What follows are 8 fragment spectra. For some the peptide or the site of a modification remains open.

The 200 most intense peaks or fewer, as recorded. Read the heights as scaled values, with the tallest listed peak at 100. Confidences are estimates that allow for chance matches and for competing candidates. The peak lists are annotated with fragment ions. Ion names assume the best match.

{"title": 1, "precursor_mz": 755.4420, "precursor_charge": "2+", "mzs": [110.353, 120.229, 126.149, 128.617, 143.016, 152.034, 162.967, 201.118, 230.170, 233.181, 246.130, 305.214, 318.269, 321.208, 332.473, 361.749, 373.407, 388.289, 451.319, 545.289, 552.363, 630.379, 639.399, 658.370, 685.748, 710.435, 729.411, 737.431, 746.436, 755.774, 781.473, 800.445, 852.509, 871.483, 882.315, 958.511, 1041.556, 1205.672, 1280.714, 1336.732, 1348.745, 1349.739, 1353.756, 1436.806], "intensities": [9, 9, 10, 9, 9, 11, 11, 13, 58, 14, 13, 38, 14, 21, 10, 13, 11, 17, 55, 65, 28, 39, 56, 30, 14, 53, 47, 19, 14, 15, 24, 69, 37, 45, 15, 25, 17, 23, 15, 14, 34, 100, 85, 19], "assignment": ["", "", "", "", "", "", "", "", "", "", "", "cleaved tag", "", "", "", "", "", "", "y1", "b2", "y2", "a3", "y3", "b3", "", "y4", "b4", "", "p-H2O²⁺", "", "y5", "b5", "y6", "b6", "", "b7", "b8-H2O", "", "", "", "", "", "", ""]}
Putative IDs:
#1 [TMTpro]-E[Dehydrated]EIAAASTK[TMTpro]: low
#2 [TMTpro]-EE[Dehydrated]IAAASTK[TMTpro]: low
The site of the modification is ambiguous.
From protein: Triadin (Trdn, E9Q9K5)

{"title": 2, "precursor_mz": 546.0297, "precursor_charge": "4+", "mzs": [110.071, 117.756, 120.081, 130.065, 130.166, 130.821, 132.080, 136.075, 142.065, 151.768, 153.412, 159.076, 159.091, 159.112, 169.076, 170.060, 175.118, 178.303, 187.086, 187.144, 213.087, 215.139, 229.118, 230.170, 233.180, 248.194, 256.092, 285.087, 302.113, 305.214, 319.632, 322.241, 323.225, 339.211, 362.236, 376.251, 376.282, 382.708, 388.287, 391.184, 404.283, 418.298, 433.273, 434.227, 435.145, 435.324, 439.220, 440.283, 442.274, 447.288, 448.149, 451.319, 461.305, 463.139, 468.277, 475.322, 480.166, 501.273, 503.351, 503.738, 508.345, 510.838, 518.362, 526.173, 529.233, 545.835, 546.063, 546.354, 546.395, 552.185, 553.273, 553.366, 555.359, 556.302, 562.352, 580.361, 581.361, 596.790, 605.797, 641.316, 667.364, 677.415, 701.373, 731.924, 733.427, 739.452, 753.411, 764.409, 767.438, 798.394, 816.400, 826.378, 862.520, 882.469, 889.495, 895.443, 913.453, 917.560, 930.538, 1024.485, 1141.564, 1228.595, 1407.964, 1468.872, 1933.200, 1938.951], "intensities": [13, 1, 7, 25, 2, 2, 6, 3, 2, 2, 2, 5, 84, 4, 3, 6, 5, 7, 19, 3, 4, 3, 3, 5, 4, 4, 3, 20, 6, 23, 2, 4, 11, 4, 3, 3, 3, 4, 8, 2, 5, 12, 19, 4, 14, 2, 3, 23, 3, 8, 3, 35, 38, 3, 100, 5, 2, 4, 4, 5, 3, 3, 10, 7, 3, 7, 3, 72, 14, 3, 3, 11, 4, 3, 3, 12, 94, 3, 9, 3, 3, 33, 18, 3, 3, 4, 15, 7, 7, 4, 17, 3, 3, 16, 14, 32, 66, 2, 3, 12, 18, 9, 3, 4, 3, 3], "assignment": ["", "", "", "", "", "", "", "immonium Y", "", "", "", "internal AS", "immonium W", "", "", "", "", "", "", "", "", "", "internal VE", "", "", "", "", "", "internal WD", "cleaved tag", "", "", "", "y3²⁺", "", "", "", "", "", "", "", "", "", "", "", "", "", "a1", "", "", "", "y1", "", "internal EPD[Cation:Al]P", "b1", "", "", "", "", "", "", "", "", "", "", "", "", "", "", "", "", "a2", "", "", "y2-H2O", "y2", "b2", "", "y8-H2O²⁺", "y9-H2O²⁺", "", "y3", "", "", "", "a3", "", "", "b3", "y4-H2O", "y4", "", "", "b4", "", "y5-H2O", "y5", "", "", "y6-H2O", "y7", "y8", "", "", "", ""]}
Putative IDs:
#1 [TMTpro]-YLWDASVEPDPEK[TMTpro] + an aluminium ion in place of three protons (+23.958 Da) (site open): fairly high
From protein: NADH dehydrogenase [ubiquinone] 1 beta subcomplex subunit 7 (Ndufb7, Q9CR61)

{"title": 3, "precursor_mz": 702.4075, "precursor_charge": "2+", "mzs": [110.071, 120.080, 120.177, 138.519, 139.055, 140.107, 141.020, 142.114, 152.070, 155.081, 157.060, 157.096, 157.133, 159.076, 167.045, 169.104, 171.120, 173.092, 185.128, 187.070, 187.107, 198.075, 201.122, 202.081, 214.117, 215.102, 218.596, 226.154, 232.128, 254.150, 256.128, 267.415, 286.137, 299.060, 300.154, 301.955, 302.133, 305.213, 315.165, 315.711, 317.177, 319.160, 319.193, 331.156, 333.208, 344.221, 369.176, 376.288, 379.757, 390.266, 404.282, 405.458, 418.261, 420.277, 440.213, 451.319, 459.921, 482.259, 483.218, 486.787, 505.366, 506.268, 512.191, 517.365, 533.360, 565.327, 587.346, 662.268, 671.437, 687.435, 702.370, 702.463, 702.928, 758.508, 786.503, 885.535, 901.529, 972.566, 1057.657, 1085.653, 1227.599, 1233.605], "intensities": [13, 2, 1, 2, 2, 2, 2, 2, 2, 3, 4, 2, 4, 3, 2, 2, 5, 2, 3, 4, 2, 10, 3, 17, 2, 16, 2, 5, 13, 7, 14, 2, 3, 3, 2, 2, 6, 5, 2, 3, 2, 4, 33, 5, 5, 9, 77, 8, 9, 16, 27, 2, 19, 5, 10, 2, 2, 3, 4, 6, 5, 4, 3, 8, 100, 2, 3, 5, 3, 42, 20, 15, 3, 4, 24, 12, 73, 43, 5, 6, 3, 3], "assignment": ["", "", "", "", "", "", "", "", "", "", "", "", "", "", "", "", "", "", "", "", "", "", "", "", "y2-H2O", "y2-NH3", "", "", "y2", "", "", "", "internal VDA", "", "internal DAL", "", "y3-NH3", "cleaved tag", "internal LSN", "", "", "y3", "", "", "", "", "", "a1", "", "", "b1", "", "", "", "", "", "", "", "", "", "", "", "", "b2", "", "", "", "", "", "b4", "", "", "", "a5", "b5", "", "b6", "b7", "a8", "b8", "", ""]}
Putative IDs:
#1 [TMTpro]-VLP[Oxidation]GVDALSNV: low

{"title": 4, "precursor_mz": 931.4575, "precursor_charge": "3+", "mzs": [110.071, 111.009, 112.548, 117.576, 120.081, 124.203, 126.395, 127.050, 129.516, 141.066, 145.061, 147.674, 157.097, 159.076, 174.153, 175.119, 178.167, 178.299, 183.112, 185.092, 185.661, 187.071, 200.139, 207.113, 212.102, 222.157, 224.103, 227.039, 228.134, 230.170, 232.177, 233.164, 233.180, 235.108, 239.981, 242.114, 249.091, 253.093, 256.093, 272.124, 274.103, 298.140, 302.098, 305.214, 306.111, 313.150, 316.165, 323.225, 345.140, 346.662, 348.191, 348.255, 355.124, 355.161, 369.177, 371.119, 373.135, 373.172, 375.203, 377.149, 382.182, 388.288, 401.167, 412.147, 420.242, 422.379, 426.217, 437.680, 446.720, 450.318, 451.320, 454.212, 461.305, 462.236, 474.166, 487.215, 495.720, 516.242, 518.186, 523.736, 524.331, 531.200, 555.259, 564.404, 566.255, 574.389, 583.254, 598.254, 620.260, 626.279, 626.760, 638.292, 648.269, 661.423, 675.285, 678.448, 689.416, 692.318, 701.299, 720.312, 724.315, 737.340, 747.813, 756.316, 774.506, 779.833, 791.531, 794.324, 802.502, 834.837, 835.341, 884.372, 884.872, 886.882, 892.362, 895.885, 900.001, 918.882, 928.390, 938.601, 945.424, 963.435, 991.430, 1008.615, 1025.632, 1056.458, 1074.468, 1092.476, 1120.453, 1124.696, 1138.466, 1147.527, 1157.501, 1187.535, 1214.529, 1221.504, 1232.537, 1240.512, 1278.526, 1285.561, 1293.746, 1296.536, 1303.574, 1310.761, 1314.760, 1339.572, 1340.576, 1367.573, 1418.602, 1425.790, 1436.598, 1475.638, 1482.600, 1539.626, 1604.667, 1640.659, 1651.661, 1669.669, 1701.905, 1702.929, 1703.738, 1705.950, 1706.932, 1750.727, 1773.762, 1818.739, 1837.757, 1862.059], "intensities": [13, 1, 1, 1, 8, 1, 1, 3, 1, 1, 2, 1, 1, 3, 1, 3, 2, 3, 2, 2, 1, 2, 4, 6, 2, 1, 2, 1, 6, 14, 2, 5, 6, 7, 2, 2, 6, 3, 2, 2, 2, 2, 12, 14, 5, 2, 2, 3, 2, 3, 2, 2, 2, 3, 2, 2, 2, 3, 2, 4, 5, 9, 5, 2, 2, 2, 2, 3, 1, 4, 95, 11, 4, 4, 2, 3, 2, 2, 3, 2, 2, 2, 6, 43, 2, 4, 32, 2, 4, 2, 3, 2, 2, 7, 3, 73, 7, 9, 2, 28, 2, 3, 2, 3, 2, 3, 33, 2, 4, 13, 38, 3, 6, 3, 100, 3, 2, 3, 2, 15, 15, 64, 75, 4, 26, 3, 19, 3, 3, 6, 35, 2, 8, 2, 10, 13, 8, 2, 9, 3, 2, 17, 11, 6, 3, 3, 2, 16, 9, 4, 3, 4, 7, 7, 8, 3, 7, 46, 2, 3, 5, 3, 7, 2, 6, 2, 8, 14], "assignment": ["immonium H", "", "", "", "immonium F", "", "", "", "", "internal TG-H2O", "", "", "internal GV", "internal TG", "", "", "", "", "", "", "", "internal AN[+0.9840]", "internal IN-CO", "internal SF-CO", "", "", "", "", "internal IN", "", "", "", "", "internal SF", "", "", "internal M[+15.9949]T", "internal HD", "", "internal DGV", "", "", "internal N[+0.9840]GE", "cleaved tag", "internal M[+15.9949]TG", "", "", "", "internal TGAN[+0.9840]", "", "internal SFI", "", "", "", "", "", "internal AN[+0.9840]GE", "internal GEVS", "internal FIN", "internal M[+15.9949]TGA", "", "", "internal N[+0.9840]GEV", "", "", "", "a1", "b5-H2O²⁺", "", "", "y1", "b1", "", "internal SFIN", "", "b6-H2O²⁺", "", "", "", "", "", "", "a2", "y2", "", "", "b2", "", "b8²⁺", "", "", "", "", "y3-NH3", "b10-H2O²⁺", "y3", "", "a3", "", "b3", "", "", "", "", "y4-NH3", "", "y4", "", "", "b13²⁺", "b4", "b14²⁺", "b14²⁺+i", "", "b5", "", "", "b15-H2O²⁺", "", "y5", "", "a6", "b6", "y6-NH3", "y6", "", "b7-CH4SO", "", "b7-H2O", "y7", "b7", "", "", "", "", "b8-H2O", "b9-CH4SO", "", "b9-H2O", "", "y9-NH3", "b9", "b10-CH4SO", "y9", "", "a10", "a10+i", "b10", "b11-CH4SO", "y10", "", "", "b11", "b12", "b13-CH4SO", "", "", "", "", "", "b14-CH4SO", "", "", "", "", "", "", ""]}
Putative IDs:
#1 [+304.2071]-C[+45.9877]EHDGVM[+15.9949]TGAN[+0.9840]GEVSFINIK[+304.2071]: fairly high
From protein: Eukaryotic translation initiation factor 3 subunit D (Eif3d, O70194)

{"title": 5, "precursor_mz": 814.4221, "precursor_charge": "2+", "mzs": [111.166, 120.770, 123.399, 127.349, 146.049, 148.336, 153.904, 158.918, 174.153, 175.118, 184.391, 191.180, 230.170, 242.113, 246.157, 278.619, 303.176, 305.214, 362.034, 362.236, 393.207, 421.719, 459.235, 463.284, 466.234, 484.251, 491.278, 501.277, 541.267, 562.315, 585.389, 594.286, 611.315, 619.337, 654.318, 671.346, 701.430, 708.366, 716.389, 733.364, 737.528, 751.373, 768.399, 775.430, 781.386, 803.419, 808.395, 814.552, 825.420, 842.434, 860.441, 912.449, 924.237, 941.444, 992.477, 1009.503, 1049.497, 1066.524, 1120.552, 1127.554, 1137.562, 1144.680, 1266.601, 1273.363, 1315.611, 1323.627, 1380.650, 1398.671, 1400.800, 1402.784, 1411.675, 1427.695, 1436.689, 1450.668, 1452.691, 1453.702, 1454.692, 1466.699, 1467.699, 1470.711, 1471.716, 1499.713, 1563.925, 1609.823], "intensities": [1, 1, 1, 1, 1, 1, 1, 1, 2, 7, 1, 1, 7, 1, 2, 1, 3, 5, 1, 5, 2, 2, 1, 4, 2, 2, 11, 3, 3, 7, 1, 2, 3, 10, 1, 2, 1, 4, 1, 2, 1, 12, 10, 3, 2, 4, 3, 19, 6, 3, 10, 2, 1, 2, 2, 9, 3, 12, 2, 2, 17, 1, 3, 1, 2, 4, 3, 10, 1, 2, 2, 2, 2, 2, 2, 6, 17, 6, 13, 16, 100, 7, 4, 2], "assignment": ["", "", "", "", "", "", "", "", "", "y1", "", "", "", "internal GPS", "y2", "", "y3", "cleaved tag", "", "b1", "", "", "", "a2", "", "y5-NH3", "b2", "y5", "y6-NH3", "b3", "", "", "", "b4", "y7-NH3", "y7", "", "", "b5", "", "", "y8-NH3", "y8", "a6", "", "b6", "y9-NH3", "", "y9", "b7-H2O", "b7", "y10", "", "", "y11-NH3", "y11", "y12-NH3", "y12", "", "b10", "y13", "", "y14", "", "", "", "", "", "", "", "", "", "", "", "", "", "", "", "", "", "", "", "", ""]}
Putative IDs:
#1 [TMTpro]-GEAGPSGPP[Oxidation]GPTGAR: medium

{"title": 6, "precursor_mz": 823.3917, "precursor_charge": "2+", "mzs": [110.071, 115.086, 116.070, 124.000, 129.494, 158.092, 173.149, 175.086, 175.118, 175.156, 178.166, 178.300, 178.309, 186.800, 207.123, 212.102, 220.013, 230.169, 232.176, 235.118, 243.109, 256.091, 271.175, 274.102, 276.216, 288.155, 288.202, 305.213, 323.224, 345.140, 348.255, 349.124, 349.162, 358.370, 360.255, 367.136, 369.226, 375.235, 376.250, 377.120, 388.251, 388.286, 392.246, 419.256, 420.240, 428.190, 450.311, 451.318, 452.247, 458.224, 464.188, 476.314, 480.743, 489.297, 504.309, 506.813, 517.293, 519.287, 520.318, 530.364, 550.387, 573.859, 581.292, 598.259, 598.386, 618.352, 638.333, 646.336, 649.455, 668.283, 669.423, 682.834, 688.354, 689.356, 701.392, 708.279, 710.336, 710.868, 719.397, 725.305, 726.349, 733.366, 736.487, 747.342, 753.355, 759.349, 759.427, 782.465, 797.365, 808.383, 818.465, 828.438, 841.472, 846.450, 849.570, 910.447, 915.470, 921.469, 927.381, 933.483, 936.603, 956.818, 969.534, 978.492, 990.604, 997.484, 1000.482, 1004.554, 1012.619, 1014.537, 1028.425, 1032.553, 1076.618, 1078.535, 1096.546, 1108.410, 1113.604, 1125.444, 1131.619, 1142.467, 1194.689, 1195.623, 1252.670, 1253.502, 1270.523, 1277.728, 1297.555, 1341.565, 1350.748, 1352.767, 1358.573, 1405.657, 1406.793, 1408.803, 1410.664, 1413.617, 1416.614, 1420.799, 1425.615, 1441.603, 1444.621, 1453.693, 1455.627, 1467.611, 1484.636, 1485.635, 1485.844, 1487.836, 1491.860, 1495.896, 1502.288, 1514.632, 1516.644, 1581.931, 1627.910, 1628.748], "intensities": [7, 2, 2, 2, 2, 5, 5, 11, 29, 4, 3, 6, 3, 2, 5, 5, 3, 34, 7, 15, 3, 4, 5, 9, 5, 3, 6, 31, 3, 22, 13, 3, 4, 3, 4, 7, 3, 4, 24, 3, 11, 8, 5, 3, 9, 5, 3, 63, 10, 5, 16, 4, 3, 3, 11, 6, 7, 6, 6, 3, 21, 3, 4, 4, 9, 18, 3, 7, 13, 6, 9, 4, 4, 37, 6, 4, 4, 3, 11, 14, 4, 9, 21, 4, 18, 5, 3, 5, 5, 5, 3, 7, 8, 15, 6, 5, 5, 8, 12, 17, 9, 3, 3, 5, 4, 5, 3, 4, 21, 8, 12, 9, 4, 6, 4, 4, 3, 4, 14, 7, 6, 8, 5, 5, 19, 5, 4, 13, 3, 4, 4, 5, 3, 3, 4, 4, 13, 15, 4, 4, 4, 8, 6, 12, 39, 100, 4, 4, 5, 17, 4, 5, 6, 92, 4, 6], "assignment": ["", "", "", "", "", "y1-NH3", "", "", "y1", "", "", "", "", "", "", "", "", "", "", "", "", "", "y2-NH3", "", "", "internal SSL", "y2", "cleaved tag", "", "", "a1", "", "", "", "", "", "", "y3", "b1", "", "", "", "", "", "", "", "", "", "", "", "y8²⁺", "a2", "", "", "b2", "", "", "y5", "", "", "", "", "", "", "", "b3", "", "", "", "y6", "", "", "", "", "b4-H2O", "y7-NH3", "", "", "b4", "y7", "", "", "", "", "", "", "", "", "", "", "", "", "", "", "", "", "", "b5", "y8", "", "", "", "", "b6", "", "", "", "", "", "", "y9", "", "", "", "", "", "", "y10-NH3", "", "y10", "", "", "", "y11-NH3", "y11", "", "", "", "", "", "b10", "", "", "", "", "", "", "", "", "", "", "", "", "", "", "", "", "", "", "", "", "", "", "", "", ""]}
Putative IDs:
#1 [+304.2071]-AQNTW[+15.9949]GC[+45.9877]GSSLR: low

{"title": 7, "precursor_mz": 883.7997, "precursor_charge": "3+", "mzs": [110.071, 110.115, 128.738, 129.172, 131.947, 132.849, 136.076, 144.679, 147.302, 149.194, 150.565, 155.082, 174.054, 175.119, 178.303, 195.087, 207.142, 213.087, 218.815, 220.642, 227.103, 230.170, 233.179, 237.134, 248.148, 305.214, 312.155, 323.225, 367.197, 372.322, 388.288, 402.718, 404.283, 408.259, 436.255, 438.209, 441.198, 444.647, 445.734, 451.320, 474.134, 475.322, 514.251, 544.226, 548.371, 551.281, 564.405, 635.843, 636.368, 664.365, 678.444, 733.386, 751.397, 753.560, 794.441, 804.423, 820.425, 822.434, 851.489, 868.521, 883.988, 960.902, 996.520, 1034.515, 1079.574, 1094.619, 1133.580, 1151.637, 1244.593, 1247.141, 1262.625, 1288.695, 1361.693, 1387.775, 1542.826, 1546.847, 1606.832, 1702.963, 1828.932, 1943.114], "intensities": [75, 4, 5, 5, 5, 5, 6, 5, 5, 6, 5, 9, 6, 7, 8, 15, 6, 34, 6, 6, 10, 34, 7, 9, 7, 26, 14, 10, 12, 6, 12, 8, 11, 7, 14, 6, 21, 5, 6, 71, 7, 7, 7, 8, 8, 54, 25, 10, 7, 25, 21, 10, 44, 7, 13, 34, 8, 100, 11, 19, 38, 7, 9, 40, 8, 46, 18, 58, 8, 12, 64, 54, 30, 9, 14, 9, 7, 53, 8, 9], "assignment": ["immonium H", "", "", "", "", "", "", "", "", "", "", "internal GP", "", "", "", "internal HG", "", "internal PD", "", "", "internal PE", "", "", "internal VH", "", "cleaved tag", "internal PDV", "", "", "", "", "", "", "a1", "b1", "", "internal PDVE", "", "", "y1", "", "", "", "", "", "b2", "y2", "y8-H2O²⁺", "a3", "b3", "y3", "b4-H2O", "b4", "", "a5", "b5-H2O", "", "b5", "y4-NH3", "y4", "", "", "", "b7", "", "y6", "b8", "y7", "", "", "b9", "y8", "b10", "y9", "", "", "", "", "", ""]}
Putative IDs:
#1 [TMTpro]-MDISAPDVEVHGPEW[Trp->Kynurenin]NLK[TMTpro]: fairly high
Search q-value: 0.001
From protein: AHNAK nucleoprotein (Ahnak, E9Q616)

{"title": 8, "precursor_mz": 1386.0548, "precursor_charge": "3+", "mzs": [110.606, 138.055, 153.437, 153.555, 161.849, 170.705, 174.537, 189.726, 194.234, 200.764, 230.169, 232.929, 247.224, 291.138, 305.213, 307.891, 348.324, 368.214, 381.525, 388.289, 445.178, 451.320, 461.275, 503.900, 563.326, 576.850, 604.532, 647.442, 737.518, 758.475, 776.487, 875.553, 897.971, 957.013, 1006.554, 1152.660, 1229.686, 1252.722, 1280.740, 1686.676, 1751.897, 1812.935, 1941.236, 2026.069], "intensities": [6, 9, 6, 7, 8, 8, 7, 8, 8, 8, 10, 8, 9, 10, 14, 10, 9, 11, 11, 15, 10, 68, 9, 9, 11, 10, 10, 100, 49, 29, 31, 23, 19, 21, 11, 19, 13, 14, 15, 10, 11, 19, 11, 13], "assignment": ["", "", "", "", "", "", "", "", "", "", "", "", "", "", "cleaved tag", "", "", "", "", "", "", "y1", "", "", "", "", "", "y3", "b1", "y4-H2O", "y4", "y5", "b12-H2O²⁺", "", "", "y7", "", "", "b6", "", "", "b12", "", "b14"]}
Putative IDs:
#1 [TMTpro]-K[TMTpro]PTTDEGTASSEVNATEEM[Oxidation]STLVNYVEPVK[TMTpro] at M+1: fairly high
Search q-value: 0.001
From protein: 1-phosphatidylinositol 4,5-bisphosphate phosphodiesterase beta-3 (Plcb3, P51432)

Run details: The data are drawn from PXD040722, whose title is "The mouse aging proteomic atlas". In terms of species, the sample is from Mus musculus. The sample was digested using trypsin. The mass spectrometer was Orbitrap Fusion Lumos.